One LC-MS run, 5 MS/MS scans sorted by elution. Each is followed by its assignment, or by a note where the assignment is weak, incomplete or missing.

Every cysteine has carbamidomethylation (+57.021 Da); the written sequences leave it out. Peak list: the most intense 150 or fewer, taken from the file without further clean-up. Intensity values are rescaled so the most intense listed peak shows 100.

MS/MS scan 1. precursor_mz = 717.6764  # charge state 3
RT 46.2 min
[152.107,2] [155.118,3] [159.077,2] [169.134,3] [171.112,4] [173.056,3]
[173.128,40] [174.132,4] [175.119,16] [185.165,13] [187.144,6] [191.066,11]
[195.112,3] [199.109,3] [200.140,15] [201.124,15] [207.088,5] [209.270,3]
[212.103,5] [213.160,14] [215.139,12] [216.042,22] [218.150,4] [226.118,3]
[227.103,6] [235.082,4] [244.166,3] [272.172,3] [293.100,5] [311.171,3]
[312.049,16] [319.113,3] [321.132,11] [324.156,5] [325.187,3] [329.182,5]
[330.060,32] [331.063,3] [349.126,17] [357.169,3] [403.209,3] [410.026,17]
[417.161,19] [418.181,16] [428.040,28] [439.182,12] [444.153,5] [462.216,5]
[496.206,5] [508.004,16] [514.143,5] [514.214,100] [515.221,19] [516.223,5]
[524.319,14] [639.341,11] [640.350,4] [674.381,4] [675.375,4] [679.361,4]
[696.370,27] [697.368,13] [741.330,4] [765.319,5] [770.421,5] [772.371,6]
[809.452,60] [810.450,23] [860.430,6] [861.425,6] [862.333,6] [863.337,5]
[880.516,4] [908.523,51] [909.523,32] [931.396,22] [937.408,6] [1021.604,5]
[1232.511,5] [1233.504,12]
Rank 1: KGGPLADGIVIT[Phospho]PSHNPPEDG
ID confidence: fairly confident
Other possibilities: KGGPLADGIVITPS[Phospho]HNPPEDG, doubtful
Bond coverage: 10 of 20; Specificity: one end was not made by the enzyme
Ions assigned for the leading candidate: y2 at 191.066; y4 at 417.161; y5 at 514.214; y7 at 765.319; b6 at 524.319; b7 at 639.341; b8 at 696.370; b9 at 809.452; b10 at 908.523; b11 at 1021.604; y2-H2O at 173.056; y5-H2O at 496.206; y9-H2O at 931.396; b3-NH3 at 226.118; b7-H2O 2+ at 311.171; b16-H3PO4 2+ at 770.421; int(GI) at 171.112; int(IV-CO) at 185.165; int(PP) at 195.112; int(PE-CO) at 199.109; int(NP) at 212.103; int(IV) at 213.160; int(PE) at 227.103; int(PPE) at 324.156; int(GGPL) at 325.187; int(PPED) at 439.182; y5 isotope at 515.221; y5 2nd isotope at 516.223; b7 isotope at 640.350; b8 isotope at 697.368; b9 isotope at 810.450; b10 isotope at 909.523

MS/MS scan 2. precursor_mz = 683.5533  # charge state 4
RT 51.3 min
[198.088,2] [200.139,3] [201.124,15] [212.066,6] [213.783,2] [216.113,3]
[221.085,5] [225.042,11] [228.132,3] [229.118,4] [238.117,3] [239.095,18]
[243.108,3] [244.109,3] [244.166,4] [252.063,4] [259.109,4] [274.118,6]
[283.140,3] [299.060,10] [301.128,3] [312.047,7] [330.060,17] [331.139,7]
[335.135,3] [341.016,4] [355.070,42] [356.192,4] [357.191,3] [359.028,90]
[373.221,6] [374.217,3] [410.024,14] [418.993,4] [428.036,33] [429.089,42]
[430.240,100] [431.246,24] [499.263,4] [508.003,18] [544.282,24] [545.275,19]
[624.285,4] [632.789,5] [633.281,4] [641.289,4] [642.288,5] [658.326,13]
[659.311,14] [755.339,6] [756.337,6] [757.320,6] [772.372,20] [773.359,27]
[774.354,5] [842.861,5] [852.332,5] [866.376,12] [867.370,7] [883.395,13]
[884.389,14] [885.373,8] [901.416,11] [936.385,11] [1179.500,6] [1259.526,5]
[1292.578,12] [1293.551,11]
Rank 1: LGWSQYHDTGFYGNGFQNNN[Deamidated]GPTR
ID confidence: tentative
Other possibilities: LGWSQYHDTGFYGNGFQN[Deamidated]NNGPTR, doubtful; LGWSQYHDTGFYGNGFQNN[Deamidated]NGPTR, doubtful; LGWSQYHDTGFYGN[Deamidated]GFQNNNGPTR, doubtful
Ions assigned for the leading candidate: y3 at 373.221; y4 at 430.240; y5 at 545.275; y6 at 659.311; y7 at 773.359; y8 at 901.416; b11 at 1292.578; y3-NH3 at 356.192; y6-NH3 at 642.288; y7-H2O at 755.339; y7-NH3 at 756.337; y8-H2O at 883.395; y8-NH3 at 884.389; y12-NH3 at 1259.526; y21-NH3 2+ at 1179.500; int(GWS) at 331.139; int(YGN) at 335.135; y4 isotope at 431.246

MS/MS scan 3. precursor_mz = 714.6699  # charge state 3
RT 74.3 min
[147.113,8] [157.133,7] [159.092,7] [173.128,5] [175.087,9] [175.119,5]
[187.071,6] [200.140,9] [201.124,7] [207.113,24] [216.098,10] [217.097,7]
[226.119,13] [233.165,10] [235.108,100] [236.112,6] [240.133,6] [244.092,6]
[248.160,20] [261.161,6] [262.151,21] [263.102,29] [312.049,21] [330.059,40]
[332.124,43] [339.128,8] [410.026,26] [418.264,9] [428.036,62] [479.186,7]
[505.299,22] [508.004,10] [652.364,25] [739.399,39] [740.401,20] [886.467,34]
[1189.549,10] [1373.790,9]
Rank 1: DFSFISQQN[Deamidated]GMFSFSGLTK
ID confidence: leaning
Other possibilities: DFSFISQQNGMFSFSGLTK at M+1, doubtful
Ions assigned for the leading candidate: y1 at 147.113; y2 at 248.160; y4 at 418.264; y5 at 505.299; y6 at 652.364; y7 at 739.399; y8 at 886.467; y11 at 1189.549; b2 at 263.102; y4-NH3 2+ at 201.124; b3-H2O at 332.124; b4-H2O at 479.186; a2 at 235.108; int(SQ) at 216.098; int(FI-CO) at 233.165; int(QN[Deamidated]) at 244.092; int(FI) at 261.161; a2 isotope at 236.112; y7 isotope at 740.401

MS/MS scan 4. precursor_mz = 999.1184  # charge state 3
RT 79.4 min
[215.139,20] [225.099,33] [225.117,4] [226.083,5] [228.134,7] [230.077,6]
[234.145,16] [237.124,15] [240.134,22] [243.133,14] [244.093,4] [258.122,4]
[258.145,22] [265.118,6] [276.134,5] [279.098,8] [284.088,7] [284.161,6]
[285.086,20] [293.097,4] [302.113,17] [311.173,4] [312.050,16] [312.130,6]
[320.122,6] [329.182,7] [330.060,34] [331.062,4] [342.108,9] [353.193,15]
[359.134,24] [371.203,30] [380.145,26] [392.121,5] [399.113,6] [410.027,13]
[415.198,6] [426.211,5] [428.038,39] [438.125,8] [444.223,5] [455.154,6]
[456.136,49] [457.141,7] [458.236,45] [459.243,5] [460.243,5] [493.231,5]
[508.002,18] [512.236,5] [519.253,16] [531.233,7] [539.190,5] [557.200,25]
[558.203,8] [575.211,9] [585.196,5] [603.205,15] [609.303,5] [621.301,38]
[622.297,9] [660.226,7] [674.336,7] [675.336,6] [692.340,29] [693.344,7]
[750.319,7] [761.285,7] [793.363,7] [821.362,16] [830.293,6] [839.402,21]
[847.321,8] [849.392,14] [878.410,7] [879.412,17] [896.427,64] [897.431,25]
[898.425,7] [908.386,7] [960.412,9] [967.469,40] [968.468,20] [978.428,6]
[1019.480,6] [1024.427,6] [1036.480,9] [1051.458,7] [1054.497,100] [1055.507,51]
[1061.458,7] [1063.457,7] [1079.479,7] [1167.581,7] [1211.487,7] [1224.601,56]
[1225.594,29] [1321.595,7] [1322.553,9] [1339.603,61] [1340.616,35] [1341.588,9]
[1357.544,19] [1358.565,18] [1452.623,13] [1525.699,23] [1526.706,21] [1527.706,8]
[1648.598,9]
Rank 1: QN[Deamidated]GDGFGTSLTYDIWDGISAGFAYSHSK
ID confidence: confident
Bond coverage: 17 of 27
Ions assigned: y2 at 234.145; y3 at 371.203; y4 at 458.236; y5 at 621.301; y6 at 692.340; y7 at 839.402; y8 at 896.427; y9 at 967.469; y10 at 1054.497; y11 at 1167.581; y12 at 1224.601; y13 at 1339.603; y14 at 1525.699; b2 at 244.093; b10 at 978.428; b11 at 1079.479; b13 at 1357.544; y3-H2O at 353.193; y6-H2O at 674.336; y8-H2O at 878.410; y8-NH3 at 879.412; y10-H2O at 1036.480; y13-H2O at 1321.595; b2-H2O at 226.083; b3-NH3 at 284.088; b4-NH3 at 399.113; b5-H2O at 455.154; b5-NH3 at 456.136; b6-NH3 at 603.205; b7-NH3 at 660.226; b8-NH3 at 761.285; b9-H2O at 847.321; b10-H2O at 960.412; b11-H2O at 1061.458; b14-H2O at 1452.623; int(LT) at 215.139; int(SH) at 225.099; int(GDG) at 230.077; int(TY-CO) at 237.124; int(GIS-H2O) at 240.134; int(GIS) at 258.145; int(TY) at 265.118; int(AGF) at 276.134; int(YD) at 279.098; int(WD) at 302.113; int(SHS) at 312.130; int(DGF) at 320.122; int(GISA) at 329.182; int(WDG) at 359.134; int(TYD) at 380.145; int(DIW) at 415.198; int(LTYD) at 493.231; b5-NH3 isotope at 457.141; y4 isotope at 459.243; y6-H2O isotope at 675.336; y6 isotope at 693.344; y8 isotope at 897.431; y9 isotope at 968.468; y10 isotope at 1055.507; y13 isotope at 1340.616; y14 isotope at 1526.706; y14 2nd isotope at 1527.706

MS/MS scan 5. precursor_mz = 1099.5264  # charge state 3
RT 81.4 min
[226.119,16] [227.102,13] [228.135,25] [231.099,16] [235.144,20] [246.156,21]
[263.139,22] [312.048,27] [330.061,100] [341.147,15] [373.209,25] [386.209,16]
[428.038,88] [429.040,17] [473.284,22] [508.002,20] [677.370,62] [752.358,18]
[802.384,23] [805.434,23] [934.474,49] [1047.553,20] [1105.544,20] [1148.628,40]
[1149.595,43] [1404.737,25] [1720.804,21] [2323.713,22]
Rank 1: NPSLEASAIDDIYWGCVQQTLEQGFNIAR at M+1
ID confidence: fairly confident
Bond coverage: 8 of 28; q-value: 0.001; Source protein: 3-ketoacyl-CoA thiolase (fadA, A6TGM3); Organism: Klebsiella pneumoniae
Ions assigned: y2 at 246.156; y4 at 473.284; y6 at 677.370; y7 at 805.434; y8 at 934.474; y9 at 1047.553; y10 at 1148.628; y12 at 1404.737; b8-H2O at 752.358

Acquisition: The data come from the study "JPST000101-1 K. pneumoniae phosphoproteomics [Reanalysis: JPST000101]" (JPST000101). Source species: Klebsiella pneumoniae. Sample conditions: extract: phosphopeptide enrichment. Proteolysis was carried out with trypsin. The peptides were measured on TripleTOF 5600.